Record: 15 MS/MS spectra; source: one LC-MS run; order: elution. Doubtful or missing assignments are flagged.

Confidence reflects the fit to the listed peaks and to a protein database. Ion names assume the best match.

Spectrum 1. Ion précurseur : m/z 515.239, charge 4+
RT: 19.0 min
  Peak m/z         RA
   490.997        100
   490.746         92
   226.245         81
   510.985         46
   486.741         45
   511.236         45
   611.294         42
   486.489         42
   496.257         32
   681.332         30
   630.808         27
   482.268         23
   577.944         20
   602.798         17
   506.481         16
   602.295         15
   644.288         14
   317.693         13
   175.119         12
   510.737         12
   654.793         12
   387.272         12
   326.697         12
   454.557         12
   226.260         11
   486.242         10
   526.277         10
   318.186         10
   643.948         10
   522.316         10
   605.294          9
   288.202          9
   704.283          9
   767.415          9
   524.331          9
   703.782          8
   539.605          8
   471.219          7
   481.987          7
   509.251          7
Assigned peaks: y1 at 175.119; y2 at 288.202; y3 at 387.272; y4 at 524.331; y5^2 at 326.697; y6 at 767.415; y8^2 at 496.257; y10^2 at 602.295; y11^2 at 630.808; y12^2 at 681.332; y12^3 at 454.557; y17^3 at 643.948; b13^2 at 703.782; y5-NH3^2 at 318.186; b5-H3PO4 at 471.219; b13-H3PO4^2 at 654.793; prec-H3PO4^4 at 490.746; prec-H2O^4 at 510.737; prec-NH3^4 at 510.985; prec-H3PO4^4 iso1 at 490.997; prec-NH3^4 iso1 at 511.236; y10^2 iso1 at 602.798; y17^3 iso1 at 644.288; b13^2 iso1 at 704.283
Best candidate: KTDS(+79.97)GKTGPDSHDQHVIR
Conf.: 0.60
Next best: KT(+79.97)DSGKTGPDSHDQHVIR, 0.35
The fragments leave the site open.
Observed mass: 2056.927 Da

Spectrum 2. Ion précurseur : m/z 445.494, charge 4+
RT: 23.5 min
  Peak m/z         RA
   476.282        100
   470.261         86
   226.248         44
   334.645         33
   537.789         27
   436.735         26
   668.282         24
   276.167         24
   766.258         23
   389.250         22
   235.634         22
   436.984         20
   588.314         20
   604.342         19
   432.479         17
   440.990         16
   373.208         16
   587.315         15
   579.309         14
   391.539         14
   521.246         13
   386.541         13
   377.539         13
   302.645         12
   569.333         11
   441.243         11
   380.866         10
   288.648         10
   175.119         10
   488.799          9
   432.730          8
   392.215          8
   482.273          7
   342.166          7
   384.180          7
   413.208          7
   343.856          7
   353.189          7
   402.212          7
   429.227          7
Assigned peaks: y1 at 175.119; y2 at 276.167; y3 at 389.250; y4 at 476.282; y5 at 604.342; b9^2 at 537.789; b10^2 at 588.314; y5-NH3 at 587.315; b6-NH3^2 at 373.208; b9-H3PO4^2 at 488.799; b10-H2O^2 at 579.309; prec-H2O^4 at 440.990; KPSQ internal at 441.243; KS(+79.97)PK internal at 521.246
Best candidate: KLKS(+79.97)PKPSQTQSLTR
Conf.: 0.75
Next best: KLKSPKPS(+79.97)QTQSLTR, 0.15
The fragments leave the site open.
Observed mass: 1777.947 Da

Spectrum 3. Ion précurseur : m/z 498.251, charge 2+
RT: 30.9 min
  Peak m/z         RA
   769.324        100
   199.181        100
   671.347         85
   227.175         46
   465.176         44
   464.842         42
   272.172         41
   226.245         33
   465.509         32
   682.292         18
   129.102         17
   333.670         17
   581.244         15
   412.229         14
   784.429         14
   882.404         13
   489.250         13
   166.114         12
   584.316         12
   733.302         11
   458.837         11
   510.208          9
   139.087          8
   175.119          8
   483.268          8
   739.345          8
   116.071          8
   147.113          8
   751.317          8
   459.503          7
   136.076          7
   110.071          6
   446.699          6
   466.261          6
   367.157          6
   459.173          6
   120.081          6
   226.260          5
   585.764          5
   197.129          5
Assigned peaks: y1 at 175.119; y2 at 272.172; y4 at 510.208; y5 at 581.244; y6 at 682.292; y7 at 769.324; y8 at 882.404; b2 at 227.175; y4-H3PO4 at 412.229; y5-H3PO4 at 483.268; y6-H3PO4 at 584.316; y7-H3PO4 at 671.347; y7-H2O at 751.317; y8-H3PO4 at 784.429; a2 at 199.181; prec-H2O^2 at 489.250
Best candidate: ILSTAAS(+79.97)PR
Conf.: 0.99
PTMs: phosphorylation on S7
Formula: C39H71N12O16P
Calculated mass: 994.4849 Da
Matched intensity: 62%
Observed mass: 994.487 Da

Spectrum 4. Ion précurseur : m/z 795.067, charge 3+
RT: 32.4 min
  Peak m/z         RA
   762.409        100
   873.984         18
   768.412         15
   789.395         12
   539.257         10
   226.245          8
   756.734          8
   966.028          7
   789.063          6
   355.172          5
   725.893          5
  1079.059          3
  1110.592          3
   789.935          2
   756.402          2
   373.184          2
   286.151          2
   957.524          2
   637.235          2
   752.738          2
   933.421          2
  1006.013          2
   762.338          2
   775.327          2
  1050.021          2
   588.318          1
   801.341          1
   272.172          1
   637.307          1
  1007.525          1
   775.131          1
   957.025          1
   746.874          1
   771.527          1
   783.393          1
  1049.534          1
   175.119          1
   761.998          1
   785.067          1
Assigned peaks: y1 at 175.119; y2 at 272.172; y10 at 1110.592; y13^2 at 725.893; y14^2 at 789.935; y16^2 at 873.984; y18^2 at 1006.013; y19^2 at 1049.534; b2 at 286.151; b3 at 373.184; b5 at 637.235; b8 at 933.421; b11^2 at 637.307; y18-H3PO4^2 at 957.025; b3-H2O at 355.172; b5-H3PO4 at 539.257; b11-H3PO4^2 at 588.318; b19-H3PO4^2 at 1007.525; prec-H3PO4^3 at 762.409; prec-H2O^3 at 789.063; prec-NH3^3 at 789.395; y18-H3PO4^2 iso1 at 957.524
Best candidate: RESPS(+79.97)PAKPSRPSPSQQTIPR
Conf.: 0.80
Next best: RES(+79.97)PSPAKPSRPSPSQQTIPR, 0.10
The fragments leave the site open.
Observed mass: 2382.179 Da

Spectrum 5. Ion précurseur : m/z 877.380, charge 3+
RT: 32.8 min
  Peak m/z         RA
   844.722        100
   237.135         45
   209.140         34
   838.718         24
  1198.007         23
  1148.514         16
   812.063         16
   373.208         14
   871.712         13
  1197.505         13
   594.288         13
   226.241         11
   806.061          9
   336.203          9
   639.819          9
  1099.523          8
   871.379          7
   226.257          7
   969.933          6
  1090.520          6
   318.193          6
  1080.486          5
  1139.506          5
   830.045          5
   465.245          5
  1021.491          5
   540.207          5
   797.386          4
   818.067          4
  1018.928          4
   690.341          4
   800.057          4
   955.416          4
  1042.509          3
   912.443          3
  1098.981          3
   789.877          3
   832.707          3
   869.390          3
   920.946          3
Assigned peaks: y3 at 373.208; y4 at 540.207; y9 at 955.416; y18^2 at 1018.928; y21^2 at 1197.505; b2 at 237.135; b3 at 336.203; b4 at 465.245; b5 at 594.288; b9 at 1021.491; b11^2 at 639.819; b12^2 at 690.341; y18-H3PO4^2 at 969.933; y20-H3PO4^2 at 1098.981; y21-H3PO4^2 at 1148.514; b3-H2O at 318.193; b20-H3PO4^2 at 1080.486; a2 at 209.140; prec-H3PO4^3 at 844.722; prec-H2O^3 at 871.379; prec-NH3^3 at 871.712; y21^2 iso1 at 1198.007
Best candidate: HVVEEPSKDEKTS(+79.97)ESGSALS(+79.97)PEK
Conf.: 0.65
Next best: HVVEEPSKDEKTSES(+79.97)GSALS(+79.97)PEK, 0.10; HVVEEPSKDEKTSESGS(+79.97)ALS(+79.97)PEK, 0.05; HVVEEPSKDEKT(+79.97)SESGSALS(+79.97)PEK, 0.05
The fragments leave the site open.
Observed mass: 2629.118 Da

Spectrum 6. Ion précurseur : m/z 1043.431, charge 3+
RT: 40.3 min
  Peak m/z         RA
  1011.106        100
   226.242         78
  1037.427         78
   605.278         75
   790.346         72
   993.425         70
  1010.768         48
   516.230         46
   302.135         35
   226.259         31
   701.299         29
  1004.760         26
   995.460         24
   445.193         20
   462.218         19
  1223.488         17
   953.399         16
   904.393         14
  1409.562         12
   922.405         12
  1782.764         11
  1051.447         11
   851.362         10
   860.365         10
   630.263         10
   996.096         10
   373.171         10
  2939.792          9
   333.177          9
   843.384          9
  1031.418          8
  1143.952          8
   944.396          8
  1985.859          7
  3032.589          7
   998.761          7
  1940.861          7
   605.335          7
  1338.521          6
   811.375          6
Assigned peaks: y8 at 851.362; y9 at 922.405; y10 at 1051.447; y12 at 1223.488; y13 at 1338.521; y14 at 1409.562; b7 at 843.384; b15^2 at 860.365; b17^2 at 953.399; y9-H2O at 904.393; b15-H3PO4^2 at 811.375; b17-H2O^2 at 944.396; a3 at 302.135; prec-H3PO4^3 at 1010.768; prec-H2O^3 at 1037.427; prec-H3PO4^3 iso1 at 1011.106
Best candidate: EAEDLERPNGPKTS(+79.97)DADGDEAGEC(+57.02)TSAAR
Conf.: 0.45
Next best: EAEDLERPNGPKT(+79.97)SDADGDEAGEC(+57.02)TSAAR, 0.45
The fragments leave the site open.
Observed mass: 3127.271 Da

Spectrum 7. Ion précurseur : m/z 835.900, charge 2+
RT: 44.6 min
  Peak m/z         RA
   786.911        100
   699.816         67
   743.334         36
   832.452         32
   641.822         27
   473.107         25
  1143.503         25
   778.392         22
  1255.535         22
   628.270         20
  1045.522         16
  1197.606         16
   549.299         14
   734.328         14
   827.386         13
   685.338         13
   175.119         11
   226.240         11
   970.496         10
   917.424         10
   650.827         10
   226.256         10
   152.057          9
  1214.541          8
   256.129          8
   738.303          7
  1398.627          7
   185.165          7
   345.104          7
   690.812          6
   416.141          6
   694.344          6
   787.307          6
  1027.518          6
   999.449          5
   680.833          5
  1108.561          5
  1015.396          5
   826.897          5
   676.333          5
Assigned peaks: y9 at 1015.396; y10 at 1143.503; y9-H3PO4 at 917.424; y10-H3PO4 at 1045.522; y13-H3PO4^2 at 680.833; a2 at 185.165; prec-H3PO4^2 at 786.911; prec-H2O^2 at 826.897; prec-NH3^2 at 827.386
Best candidate: IVDSLKAESVES(+79.97)GEK
Conf.: 0.35
Next best: IVDSLKAES(+79.97)VESGEK, 0.25
The fragments leave the site open.
Observed mass: 1669.785 Da

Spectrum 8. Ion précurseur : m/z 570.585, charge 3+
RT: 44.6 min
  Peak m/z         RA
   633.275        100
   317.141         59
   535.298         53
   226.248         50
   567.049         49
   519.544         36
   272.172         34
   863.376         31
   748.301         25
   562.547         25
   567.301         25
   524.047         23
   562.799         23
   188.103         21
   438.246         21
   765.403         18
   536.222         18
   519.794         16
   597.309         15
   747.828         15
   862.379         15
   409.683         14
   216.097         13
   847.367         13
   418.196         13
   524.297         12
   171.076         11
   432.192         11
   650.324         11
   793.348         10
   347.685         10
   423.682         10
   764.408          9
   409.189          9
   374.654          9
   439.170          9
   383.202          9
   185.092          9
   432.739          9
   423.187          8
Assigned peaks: y2 at 272.172; y3 at 439.170; y4 at 536.222; y5 at 633.275; y5^2 at 317.141; y6 at 748.301; y6^2 at 374.654; y7 at 847.367; y13^2 at 747.828; b2 at 216.097; b8 at 863.376; b8^2 at 432.192; y4-H3PO4 at 438.246; y5-H3PO4 at 535.298; y6-H3PO4 at 650.324; b6-H3PO4 at 597.309; b7-H3PO4^2 at 347.685; b8-H3PO4 at 765.403; b8-H3PO4^2 at 383.202; b8-H2O^2 at 423.187; b8-NH3^2 at 423.682; b9-H3PO4^2 at 432.739; a2 at 188.103
Best candidate: NTGRVS(+79.97)PAVDPPS(+79.97)PR
Conf.: 0.99
PTMs: phosphorylation on S6 and phosphorylation on S13
Formula: C65H110N22O28P2
Calculated mass: 1708.7335 Da
Matched intensity: 60%
Observed mass: 1708.733 Da

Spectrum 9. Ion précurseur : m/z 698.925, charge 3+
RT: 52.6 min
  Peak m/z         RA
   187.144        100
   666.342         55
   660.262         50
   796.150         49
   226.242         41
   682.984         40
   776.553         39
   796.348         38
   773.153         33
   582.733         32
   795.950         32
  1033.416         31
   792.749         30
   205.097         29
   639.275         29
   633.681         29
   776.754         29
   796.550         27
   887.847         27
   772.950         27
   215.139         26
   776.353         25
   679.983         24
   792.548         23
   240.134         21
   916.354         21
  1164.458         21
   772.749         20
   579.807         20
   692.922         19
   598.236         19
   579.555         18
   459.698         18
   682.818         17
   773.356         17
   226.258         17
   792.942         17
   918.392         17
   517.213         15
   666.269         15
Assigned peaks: y8 at 918.392; y8^2 at 459.698; y9 at 1033.416; y9^2 at 517.213; y10 at 1164.458; y10^2 at 582.733; y11^2 at 639.275; b2 at 205.097; prec-H3PO4^3 at 666.269; prec-H2O^3 at 692.922
Best candidate: FGSS(+79.97)DDELMDSDDHTSTR
Conf.: 0.50
Next best: FGS(+79.97)SDDELMDSDDHTSTR, 0.40
The fragments leave the site open.
Observed mass: 2093.753 Da

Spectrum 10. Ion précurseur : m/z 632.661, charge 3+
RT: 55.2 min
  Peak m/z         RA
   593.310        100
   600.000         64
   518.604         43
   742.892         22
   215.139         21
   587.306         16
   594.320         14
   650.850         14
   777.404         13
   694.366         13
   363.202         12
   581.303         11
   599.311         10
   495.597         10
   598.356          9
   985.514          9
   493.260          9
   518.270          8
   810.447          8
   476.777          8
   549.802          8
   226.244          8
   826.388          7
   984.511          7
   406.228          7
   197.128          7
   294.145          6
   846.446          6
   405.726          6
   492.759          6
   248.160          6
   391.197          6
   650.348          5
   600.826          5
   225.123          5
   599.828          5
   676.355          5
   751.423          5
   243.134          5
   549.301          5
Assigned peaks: y6 at 598.356; y9^2 at 476.777; y14^2 at 751.423; b8-H3PO4 at 846.446; b11-H3PO4^2 at 600.826; prec-H3PO4^3 at 600.000
Best candidate: NS(+79.97)LHIVAEPEKPSPAVK
Conf.: 0.60
Observed mass: 1894.961 Da

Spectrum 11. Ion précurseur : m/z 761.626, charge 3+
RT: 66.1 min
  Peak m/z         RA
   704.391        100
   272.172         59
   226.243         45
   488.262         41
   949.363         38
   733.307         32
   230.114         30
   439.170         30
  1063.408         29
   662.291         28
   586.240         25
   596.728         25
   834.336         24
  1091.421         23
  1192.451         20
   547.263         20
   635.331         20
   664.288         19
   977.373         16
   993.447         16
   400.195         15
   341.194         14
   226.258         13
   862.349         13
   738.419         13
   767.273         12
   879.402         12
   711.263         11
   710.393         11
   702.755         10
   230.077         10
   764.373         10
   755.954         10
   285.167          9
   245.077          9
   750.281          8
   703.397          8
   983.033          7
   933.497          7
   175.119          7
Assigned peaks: y1 at 175.119; y2 at 272.172; y3 at 439.170; y4 at 586.240; y5 at 733.307; y6 at 862.349; y7 at 977.373; y8 at 1091.421; b2 at 285.167; b3 at 400.195; b4 at 547.263; b5 at 662.291; b7 at 834.336; b8 at 949.363; b9 at 1063.408; b10 at 1192.451; b10^2 at 596.728; b12^2 at 711.263; y3-H3PO4 at 341.194; y4-H3PO4 at 488.262; y5-H3PO4 at 635.331; y6-H3PO4 at 764.373; y7-H3PO4 at 879.402; y8-H3PO4 at 993.447; b12-NH3^2 at 702.755; b13-NH3^2 at 767.273; prec-NH3^3 at 755.954; DN internal at 230.077; DE internal at 245.077
Best candidate: RQDFDGDDNENDEFFS(+79.97)PR
Conf.: 0.99
PTMs: phosphorylation on S16
Formula: C92H128N27O40P
Calculated mass: 2281.8549 Da
Matched intensity: 69%
Observed mass: 2281.856 Da

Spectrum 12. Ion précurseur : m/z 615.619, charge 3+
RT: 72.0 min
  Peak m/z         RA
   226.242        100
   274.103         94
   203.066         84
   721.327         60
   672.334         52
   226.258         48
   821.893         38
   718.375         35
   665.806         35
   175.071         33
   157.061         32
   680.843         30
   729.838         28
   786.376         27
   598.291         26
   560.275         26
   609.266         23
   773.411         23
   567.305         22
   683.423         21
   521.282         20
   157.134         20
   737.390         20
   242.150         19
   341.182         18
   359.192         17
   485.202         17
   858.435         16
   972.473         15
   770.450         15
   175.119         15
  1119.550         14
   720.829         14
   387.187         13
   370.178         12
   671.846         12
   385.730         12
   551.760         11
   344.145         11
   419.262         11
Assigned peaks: y4 at 419.262; y7 at 718.375; y11^2 at 609.266; y12^2 at 665.806; y13^2 at 729.838; y14^2 at 786.376; y15^2 at 821.893; b2 at 203.066; b3 at 274.103; b4 at 387.187; y9-H3PO4 at 858.435; y10-H3PO4 at 972.473; y11-H3PO4 at 1119.550; y11-H3PO4^2 at 560.275; y13-H3PO4^2 at 680.843; y13-H2O^2 at 720.829; y13-NH3^2 at 721.327; y14-H3PO4^2 at 737.390; a2 at 175.071; a4 at 359.192; LQ internal at 242.150
Best candidate: SDALQLFNAS(+79.97)PSDGSKK
Conf.: 0.99
PTMs: phosphorylation on S10
Formula: C75H122N21O31P
Calculated mass: 1843.8353 Da
Matched intensity: 57%
Observed mass: 1843.835 Da

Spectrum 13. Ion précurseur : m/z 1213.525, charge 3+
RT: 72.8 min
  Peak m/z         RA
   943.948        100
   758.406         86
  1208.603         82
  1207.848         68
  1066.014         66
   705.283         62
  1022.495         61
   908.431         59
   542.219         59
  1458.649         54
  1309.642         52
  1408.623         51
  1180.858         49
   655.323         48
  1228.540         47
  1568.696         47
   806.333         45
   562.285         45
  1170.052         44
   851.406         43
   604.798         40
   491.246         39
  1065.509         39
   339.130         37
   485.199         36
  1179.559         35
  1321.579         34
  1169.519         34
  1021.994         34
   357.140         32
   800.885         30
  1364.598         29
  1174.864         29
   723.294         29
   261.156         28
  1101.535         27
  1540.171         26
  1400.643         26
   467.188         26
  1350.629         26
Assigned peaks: y2 at 261.156; y4 at 491.246; y5 at 562.285; y7 at 758.406; y11 at 1208.603; y11^2 at 604.798; y12 at 1309.642; y12^2 at 655.323; y14^2 at 800.885; y15^2 at 851.406; y16^2 at 908.431; y17^2 at 943.948; y19^2 at 1021.994; y20^2 at 1065.509; y25^2 at 1364.598; y27^2 at 1458.649; y28^2 at 1540.171; y29^2 at 1568.696; b7 at 723.294; b4-H2O at 357.140; b5-H2O at 485.199; b6-H2O at 542.219; b7-H2O at 705.283; b8-H2O at 806.333; prec-H3PO4^3 at 1180.858; prec-NH3^3 at 1207.848; y19^2 iso1 at 1022.495; y20^2 iso1 at 1066.014
Best candidate: ESGTQGYTSSWS(+79.97)SASGVANTYQTPHSEPVATENK
Conf.: 0.40
Next best: ESGTQGYTSS(+79.97)WSSASGVANTYQTPHSEPVATENK, 0.25; ESGTQGYTSSWSS(+79.97)ASGVANTYQTPHSEPVATENK, 0.20
The fragments leave the site open.
Observed mass: 3637.553 Da

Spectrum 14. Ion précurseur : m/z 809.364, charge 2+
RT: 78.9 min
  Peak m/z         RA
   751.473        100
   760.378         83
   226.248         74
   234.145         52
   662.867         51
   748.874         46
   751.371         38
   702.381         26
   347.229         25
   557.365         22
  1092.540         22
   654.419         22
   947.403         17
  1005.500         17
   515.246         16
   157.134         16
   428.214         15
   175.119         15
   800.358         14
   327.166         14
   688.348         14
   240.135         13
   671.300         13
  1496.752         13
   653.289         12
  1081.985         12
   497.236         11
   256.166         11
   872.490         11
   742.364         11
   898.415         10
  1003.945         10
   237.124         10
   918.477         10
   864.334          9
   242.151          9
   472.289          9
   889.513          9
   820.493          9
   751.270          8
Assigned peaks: y2 at 234.145; y3 at 347.229; y5 at 557.365; y6 at 654.419; y7 at 751.473; y8 at 918.477; y9 at 1005.500; y10 at 1092.540; y8-H3PO4 at 820.493; y13-H3PO4^2 at 688.348; b3-H2O at 240.135; b4-H3PO4 at 327.166; b5-H3PO4 at 428.214; b6-H3PO4 at 515.246; prec-H3PO4^2 at 760.378; prec-H2O^2 at 800.358
Best candidate: GSLS(+79.97)TSSS(+79.97)PPPLLSK
Conf.: 0.90
PTMs: phosphorylation on S4 and phosphorylation on S8
Formula: C63H110N16O29P2
Calculated mass: 1616.7100 Da
Matched intensity: 50%
Observed mass: 1616.713 Da

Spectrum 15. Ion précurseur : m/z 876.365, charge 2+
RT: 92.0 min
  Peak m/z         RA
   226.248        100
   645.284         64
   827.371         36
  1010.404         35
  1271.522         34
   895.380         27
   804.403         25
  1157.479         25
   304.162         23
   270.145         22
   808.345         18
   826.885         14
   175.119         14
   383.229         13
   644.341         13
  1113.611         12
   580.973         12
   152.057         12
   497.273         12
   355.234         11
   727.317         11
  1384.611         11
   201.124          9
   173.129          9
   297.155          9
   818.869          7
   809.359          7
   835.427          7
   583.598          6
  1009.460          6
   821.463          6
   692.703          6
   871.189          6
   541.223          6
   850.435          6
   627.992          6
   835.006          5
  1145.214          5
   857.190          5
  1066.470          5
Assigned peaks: y1 at 175.119; y2 at 304.162; y5 at 645.284; y6 at 808.345; y7 at 895.380; y8 at 1010.404; y9 at 1157.479; y10 at 1271.522; y11 at 1384.611; b2 at 201.124; y12-H3PO4^2 at 727.317; b3-H3PO4 at 270.145; b4-H3PO4 at 383.229; b5-H3PO4 at 497.273; b6-H3PO4 at 644.341; b9-H3PO4 at 1009.460; a2 at 173.129; prec-H3PO4^2 at 827.371
Best candidate: SLS(+79.97)LNFDSYPEDER
Conf.: 0.95
PTMs: phosphorylation on S3
Formula: C72H107N18O31P
Calculated mass: 1750.7087 Da
Matched intensity: 58%
Observed mass: 1750.715 Da

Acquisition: Taxonomy: Arabidopsis thaliana. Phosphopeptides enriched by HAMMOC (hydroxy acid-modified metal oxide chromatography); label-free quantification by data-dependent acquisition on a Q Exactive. Experimental condition: strain: Col-0; genotype: wild type; material: root; treatment: abscisic acid (ABA); dose: 50 µM; time: 0 min; extract: phosphopeptide enrichment (HAMMOC). Digestion enzyme: trypsin. Spectra from Q Exactive, fragmentation method HCD.